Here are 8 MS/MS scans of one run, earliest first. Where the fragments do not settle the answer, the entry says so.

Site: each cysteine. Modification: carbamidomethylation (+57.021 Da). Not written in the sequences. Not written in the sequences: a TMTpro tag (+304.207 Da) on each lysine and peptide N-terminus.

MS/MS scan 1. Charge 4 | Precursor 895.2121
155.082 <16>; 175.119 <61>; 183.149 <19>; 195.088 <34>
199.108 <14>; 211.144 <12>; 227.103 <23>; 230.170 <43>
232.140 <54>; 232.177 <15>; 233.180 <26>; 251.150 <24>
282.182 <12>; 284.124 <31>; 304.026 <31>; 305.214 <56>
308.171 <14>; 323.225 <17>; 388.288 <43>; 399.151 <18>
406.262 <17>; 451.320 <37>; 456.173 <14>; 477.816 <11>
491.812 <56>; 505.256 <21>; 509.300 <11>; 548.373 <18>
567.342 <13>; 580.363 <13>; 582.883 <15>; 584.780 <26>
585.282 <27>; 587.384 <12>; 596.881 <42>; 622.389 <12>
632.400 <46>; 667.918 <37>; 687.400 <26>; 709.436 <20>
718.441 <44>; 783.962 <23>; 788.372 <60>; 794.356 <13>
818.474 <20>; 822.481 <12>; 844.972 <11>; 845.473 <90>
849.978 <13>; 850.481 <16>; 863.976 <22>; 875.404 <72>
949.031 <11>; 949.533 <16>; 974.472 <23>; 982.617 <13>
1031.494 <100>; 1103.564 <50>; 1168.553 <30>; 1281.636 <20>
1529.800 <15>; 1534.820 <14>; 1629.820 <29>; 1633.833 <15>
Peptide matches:
  TSGKPIAATMCIGPEGDLHGVSPGECAVR isolated at M+2 - high, 99%
Modifications: only the fixed ones | Monoisotopic mass: 3574.8191 Da | Share of listed intensity explained: 61% | Order taken from the database: S2-K4, P5-I6, I12-G13, P14-D17, P23-E25, C26-V28
Annotation: 1031.494 -> y10+ | 875.404 -> y8+ | 175.119 -> y1+ | 788.372 -> y7+ | 305.214 -> cleaved tag | 491.812 -> b4++ | 632.400 -> b7++ | 718.441 -> b9++ | 596.881 -> b6++ | 667.918 -> b8++ | 195.088 -> internal HG | 284.124 -> internal GPE | 1168.553 -> y11+ | 585.282 -> y11++ isotope | 584.780 -> y11++ | 251.150 -> internal LH | 974.472 -> y9+ | 227.103 -> internal PE | 783.962 -> b10++ | 863.976 -> b11++ | 505.256 -> y4+ | 709.436 -> b9-H2O++ | 1281.636 -> y12+ | 183.149 -> internal PI-CO | 399.151 -> internal PEGD | 406.262 -> b1+ | 155.082 -> internal GP | 949.533 -> b13++ isotope | 308.171 -> internal LHG | 199.108 -> internal PE-CO | 982.617 -> b4+ | 587.384 -> internal GKP | 211.144 -> internal PI | 282.182 -> internal PIA | 949.031 -> b13++

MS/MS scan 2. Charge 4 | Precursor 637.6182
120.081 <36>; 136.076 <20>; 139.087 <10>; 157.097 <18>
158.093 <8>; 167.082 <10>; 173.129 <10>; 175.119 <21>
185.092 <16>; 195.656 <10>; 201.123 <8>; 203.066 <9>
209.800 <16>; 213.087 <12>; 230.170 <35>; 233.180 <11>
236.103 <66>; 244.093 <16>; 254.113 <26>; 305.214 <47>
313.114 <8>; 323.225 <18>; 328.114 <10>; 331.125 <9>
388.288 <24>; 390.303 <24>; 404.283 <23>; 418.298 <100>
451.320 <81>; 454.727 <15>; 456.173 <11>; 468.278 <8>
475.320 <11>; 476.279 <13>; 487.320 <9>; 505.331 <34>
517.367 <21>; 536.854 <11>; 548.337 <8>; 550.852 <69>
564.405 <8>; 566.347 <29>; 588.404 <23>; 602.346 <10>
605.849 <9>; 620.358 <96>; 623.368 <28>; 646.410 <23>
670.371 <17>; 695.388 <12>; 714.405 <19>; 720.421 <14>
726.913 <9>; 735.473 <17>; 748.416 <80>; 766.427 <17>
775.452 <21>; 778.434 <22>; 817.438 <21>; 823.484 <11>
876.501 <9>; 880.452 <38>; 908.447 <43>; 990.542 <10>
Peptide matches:
  YSLKPN[Deamidated]DQILAEDK - fairly high, 95%
Modifications: deamidation on N6 | Monoisotopic mass: 2546.4414 Da | Share of listed intensity explained: 29% | Taxon: Rattus norvegicus | Order taken from the database: S2-K4, P5-D7
Annotation: 451.320 -> y1+ | 748.416 -> y4-H2O+ | 550.852 -> b4++ | 305.214 -> cleaved tag | 566.347 -> y2+ | 778.434 -> b8++ | 136.076 -> imm. Y | 714.405 -> b7++ | 766.427 -> y4+ | 695.388 -> y3+ | 456.173 -> internal PN[Deamidated]DQ | 328.114 -> internal PN[Deamidated]D | 548.337 -> y2-H2O+ | 468.278 -> b1+

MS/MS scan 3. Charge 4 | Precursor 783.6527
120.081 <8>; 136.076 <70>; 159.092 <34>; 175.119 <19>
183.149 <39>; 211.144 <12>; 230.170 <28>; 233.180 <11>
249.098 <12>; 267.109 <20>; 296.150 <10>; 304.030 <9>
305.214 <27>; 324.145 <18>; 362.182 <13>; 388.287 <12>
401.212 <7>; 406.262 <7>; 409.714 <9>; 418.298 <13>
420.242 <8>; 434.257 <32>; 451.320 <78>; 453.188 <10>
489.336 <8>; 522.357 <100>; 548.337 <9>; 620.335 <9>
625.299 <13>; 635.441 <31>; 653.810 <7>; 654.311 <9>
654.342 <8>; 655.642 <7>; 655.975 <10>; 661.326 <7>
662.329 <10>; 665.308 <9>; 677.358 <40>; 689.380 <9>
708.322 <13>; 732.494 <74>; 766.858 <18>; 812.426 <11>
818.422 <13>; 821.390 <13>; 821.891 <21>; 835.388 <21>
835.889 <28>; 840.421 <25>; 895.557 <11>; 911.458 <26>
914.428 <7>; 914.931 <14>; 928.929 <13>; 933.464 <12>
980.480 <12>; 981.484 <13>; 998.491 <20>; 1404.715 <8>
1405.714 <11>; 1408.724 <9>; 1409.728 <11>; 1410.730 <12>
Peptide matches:
  EWGYASHNGPEHWHELYPIAK isolated at M+2 - high, 99%
Modifications: only the fixed ones | Monoisotopic mass: 3128.5754 Da | Share of listed intensity explained: 70% | Taxon: Rattus norvegicus | Order taken from the database: H7-N8, P10-E11, W13-L16
Annotation: 522.357 -> y2+ | 451.320 -> y1+ | 732.494 -> y4+ | 136.076 -> imm. Y | 677.358 -> b3+ | 183.149 -> internal PI-CO | 159.092 -> imm. W | 434.257 -> b1+ | 635.441 -> y3+ | 835.889 -> b12++ isotope | 305.214 -> cleaved tag | 911.458 -> b5+ | 840.421 -> b4+ | 835.388 -> b12++ | 267.109 -> internal EH | 998.491 -> b6+ | 324.145 -> internal HW | 766.858 -> b11++ | 981.484 -> b6-H2O+ isotope | 818.422 -> y18+++ | 625.299 -> b8++ | 249.098 -> internal EH-H2O | 211.144 -> internal PI | 980.480 -> b6-H2O+ | 812.426 -> a4+ | 895.557 -> y5+ | 453.188 -> internal EHW | 296.150 -> internal HW-CO | 620.335 -> b2+ | 654.311 -> b9++ isotope | 653.810 -> b9++ | 406.262 -> a1+

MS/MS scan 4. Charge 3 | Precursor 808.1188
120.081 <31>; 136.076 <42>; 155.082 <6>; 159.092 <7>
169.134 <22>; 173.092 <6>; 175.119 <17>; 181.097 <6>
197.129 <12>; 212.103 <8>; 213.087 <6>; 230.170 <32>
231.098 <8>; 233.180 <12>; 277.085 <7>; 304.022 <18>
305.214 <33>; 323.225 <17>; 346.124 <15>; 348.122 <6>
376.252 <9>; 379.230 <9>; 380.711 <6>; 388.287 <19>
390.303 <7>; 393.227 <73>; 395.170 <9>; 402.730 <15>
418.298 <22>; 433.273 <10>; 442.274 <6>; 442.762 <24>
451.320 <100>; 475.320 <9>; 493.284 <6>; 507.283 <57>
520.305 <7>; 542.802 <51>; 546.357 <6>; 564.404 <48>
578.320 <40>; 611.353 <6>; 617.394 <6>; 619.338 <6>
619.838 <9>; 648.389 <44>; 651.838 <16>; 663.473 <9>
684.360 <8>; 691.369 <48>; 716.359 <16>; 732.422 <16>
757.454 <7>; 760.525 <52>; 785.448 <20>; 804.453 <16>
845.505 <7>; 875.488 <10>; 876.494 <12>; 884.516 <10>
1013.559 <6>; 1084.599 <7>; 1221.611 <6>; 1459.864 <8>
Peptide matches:
  ITEHVEAAM[Oxidation]EMVPVLK isolated at M+1 - high, 99%
Modifications: oxidation on M9 | Monoisotopic mass: 2420.3304 Da | Share of listed intensity explained: 59% | Taxon: Rattus norvegicus | Order taken from the database: T2-E3, M11-V12
Annotation: 451.320 -> y1+ | 393.227 -> b4++ | 507.283 -> b6++ | 760.525 -> y4+ | 542.802 -> b7++ | 564.404 -> y2+ | 648.389 -> b3+ | 578.320 -> b8++ | 305.214 -> cleaved tag | 442.762 -> b5++ | 418.298 -> b1+ | 169.134 -> internal VP-CO | 785.448 -> b4+ | 716.359 -> b10++ | 651.838 -> b9++ | 197.129 -> internal VP | 884.516 -> b5+ | 663.473 -> y3+ | 231.098 -> internal TE | 757.454 -> a4+ | 1084.599 -> b7+ | 390.303 -> a1+ | 277.085 -> internal M[Oxidation]E | 213.087 -> internal TE-H2O | 348.122 -> internal AM[Oxidation]E | 1013.559 -> b6+

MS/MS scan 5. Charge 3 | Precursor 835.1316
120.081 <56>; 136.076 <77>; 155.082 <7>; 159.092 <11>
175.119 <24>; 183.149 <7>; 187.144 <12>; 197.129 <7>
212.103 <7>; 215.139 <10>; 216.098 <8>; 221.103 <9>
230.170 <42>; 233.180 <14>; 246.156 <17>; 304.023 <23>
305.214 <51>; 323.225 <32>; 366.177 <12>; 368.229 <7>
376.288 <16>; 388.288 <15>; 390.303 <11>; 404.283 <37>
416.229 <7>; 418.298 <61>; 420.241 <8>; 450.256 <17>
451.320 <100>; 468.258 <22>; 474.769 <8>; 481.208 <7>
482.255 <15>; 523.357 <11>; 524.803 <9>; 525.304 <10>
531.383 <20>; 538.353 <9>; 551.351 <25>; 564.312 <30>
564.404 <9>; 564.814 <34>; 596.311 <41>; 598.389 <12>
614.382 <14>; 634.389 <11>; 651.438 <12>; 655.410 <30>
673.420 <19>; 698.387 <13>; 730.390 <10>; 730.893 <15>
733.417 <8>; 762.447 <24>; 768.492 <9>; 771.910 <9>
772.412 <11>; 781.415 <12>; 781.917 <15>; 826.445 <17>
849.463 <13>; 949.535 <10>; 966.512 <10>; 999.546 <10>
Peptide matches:
  VFM[Oxidation]QHIDVLENSLGFK isolated at M+2 - high, 99%
Modifications: oxidation on M3 | Monoisotopic mass: 2500.3645 Da | Share of listed intensity explained: 39% | Order taken from the database: I6-D7, V8-S12
Annotation: 451.320 -> y1+ | 120.081 -> imm. F | 305.214 -> cleaved tag | 596.311 -> b7++ | 404.283 -> b1+ | 655.410 -> y3+ | 551.351 -> b2+ | 762.447 -> b4-CH4SO+ | 826.445 -> b4+ | 376.288 -> a1+ | 482.255 -> b5++ | 698.387 -> b3+ | 598.389 -> y2+ | 366.177 -> internal HID | 634.389 -> b3-CH4SO+ | 523.357 -> a2+ | 768.492 -> y4+

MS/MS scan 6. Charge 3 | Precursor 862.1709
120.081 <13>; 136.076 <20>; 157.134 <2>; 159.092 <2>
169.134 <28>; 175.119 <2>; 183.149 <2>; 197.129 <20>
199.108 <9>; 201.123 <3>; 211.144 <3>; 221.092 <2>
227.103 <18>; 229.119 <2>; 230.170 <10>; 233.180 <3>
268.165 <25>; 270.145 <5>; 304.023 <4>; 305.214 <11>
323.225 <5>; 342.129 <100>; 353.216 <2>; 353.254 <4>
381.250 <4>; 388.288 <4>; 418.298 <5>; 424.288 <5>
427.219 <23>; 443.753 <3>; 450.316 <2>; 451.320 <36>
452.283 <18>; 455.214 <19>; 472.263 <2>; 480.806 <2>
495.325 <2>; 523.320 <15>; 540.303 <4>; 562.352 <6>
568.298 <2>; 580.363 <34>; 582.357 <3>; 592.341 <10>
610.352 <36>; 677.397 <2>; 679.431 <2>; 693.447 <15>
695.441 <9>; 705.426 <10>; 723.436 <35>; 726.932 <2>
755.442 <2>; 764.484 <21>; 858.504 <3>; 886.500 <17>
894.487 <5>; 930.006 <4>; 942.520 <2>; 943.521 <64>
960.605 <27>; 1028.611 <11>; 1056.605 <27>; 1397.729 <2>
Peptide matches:
  FASIYGIPEDIIPVAIEK isolated at M+1 - low, 50%
  FASLYGIPEDIIPVAIEK isolated at M+1 - low, 50%
Mass alone cannot separate the I and L versions.
Annotation (top candidate): 342.129 -> internal PED | 943.521 -> b6+ | 451.320 -> y1+ | 610.352 -> b3+ | 723.436 -> b4+ | 580.363 -> y2+ | 169.134 -> internal PV-CO | 1056.605 -> b7+ | 960.605 -> y6+ | 268.165 -> internal GIP | 764.484 -> y4+ | 197.129 -> internal PV | 136.076 -> imm. Y | 455.214 -> internal IPED | 227.103 -> internal PE | 452.283 -> b1+ | 886.500 -> b5+ | 523.320 -> b2+ | 693.447 -> y3+ | 120.081 -> imm. F | 305.214 -> cleaved tag | 1028.611 -> a7+ | 705.426 -> b4-H2O+ | 592.341 -> b3-H2O+ | 199.108 -> internal PE-CO | 695.441 -> a4+ | 562.352 -> y2-H2O+ | 424.288 -> a1+ | 381.250 -> internal IPVA | 582.357 -> a3+ | 858.504 -> a5+ | 201.123 -> internal SI | 211.144 -> internal IP | 183.149 -> internal IP-CO | 221.092 -> internal YG | 480.806 -> y6++ | 568.298 -> internal PEDII | 1397.729 -> b10+ | 755.442 -> y11-H2O++ | 229.119 -> internal DI | 495.325 -> a2+

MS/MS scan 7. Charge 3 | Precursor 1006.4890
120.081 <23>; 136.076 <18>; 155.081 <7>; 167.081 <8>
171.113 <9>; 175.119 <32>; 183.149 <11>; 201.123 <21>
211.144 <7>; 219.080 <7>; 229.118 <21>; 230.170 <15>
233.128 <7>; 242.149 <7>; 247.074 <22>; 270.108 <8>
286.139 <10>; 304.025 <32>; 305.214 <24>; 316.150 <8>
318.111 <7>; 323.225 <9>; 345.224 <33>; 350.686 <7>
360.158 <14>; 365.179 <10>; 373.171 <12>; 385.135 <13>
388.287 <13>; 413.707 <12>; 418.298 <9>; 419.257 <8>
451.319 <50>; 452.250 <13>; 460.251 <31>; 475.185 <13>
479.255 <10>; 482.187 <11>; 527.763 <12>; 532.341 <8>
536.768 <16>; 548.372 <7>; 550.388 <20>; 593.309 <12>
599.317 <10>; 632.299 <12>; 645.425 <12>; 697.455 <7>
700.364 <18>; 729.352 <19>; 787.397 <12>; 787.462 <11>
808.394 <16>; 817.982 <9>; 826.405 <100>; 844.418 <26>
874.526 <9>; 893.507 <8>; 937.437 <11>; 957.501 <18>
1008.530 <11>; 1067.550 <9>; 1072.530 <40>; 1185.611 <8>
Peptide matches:
  M[Oxidation]FTSGIDLMDMASDILQPPGDDVAR isolated at M+2 - high, 99%
Modifications: oxidation on M1 | Monoisotopic mass: 3014.4360 Da | Share of listed intensity explained: 68% | Taxon: Rattus norvegicus | Order taken from the database: M9-I15, L16-Q17, G20-D21, V23-A24
Annotation: 826.405 -> y8+ | 1072.530 -> b7+ | 345.224 -> y3+ | 175.119 -> y1+ | 460.251 -> y4+ | 844.418 -> b5+ | 305.214 -> cleaved tag | 120.081 -> imm. F | 247.074 -> internal MD | 229.118 -> internal ID | 201.123 -> internal ID-CO | 729.352 -> y7+ | 957.501 -> b6+ | 700.364 -> b3+ | 808.394 -> y8-H2O+ | 360.158 -> internal DLM | 385.135 -> internal PGDD | 452.250 -> b1+ | 475.185 -> internal DLMD | 787.397 -> b4+ | 373.171 -> internal SGID | 632.299 -> y6+ | 413.707 -> y8++ | 482.187 -> internal PPGDD | 937.437 -> y9-NH3+ | 1008.530 -> b7-CH4SO+ | 286.139 -> internal GID | 365.179 -> y7++ | 599.317 -> b2+ | 1067.550 -> y10+ | 171.113 -> internal GI | 893.507 -> b6-CH4SO+ | 316.150 -> internal SDI | 1185.611 -> b8+ | 270.108 -> internal PGD | 219.080 -> internal MD-CO | 242.149 -> internal LQ | 318.111 -> internal DMA | 155.081 -> internal PG

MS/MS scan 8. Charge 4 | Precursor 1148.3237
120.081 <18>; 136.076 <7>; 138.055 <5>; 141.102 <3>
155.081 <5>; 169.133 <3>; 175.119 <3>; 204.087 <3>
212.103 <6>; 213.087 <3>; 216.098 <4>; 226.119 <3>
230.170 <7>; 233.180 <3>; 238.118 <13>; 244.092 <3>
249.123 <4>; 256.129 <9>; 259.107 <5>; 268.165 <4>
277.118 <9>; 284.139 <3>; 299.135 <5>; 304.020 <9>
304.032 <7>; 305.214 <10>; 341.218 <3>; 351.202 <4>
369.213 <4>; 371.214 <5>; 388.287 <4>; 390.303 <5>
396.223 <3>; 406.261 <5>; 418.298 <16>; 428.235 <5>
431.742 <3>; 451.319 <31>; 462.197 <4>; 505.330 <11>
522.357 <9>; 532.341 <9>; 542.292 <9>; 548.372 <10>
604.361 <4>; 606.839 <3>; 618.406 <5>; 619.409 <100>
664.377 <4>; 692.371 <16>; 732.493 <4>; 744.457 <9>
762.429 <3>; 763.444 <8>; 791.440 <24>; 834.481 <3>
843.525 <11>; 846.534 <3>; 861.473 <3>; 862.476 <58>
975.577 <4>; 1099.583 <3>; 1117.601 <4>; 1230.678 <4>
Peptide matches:
  INCVAPGTIYSQTAVDNYGELGQTMFEMAFENIPAK isolated at M+2 - fairly high, 85%
  none of these - very low, 15%
Modifications: only the fixed ones | Monoisotopic mass: 4587.2621 Da | Share of listed intensity explained: 74% | Taxon: Rattus norvegicus | Order taken from the database: P6-T8, Y10-F30
Annotation: 619.409 -> y3+ | 862.476 -> b5+ | 451.319 -> y1+ | 791.440 -> b4+ | 120.081 -> imm. F | 692.371 -> b3+ | 418.298 -> b1+ | 238.118 -> internal PGT-H2O | 505.330 -> y2-NH3+ | 305.214 -> cleaved tag | 522.357 -> y2+ | 256.129 -> internal PGT | 277.118 -> internal FE | 532.341 -> b2+ | 763.444 -> a4+ | 136.076 -> imm. Y | 155.081 -> internal PG | 259.107 -> internal FE-H2O | 390.303 -> a1+ | 268.165 -> internal VAP | 249.123 -> internal FE-CO | 1230.678 -> b9+ | 369.213 -> internal PGTI | 1117.601 -> b8+ | 664.377 -> a3+ | 216.098 -> internal SQ | 732.493 -> y4+ | 462.197 -> internal AFEN | 975.577 -> y6+ | 1099.583 -> b8-H2O+ | 846.534 -> y5+ | 396.223 -> internal NIPA | 226.119 -> internal APG | 834.481 -> a5+ | 244.092 -> internal EN

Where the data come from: This sample is of Rattus norvegicus origin. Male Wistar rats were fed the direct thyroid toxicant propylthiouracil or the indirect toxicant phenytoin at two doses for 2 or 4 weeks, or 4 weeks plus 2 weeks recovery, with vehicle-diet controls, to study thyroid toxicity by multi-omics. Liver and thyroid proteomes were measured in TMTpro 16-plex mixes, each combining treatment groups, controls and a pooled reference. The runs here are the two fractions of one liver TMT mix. Conditions of this sample: strain: Wistar (RjHan:WI), male; material: liver; fraction: 2. Protease for the digest: trypsin. Setup: Q Exactive HF, HCD.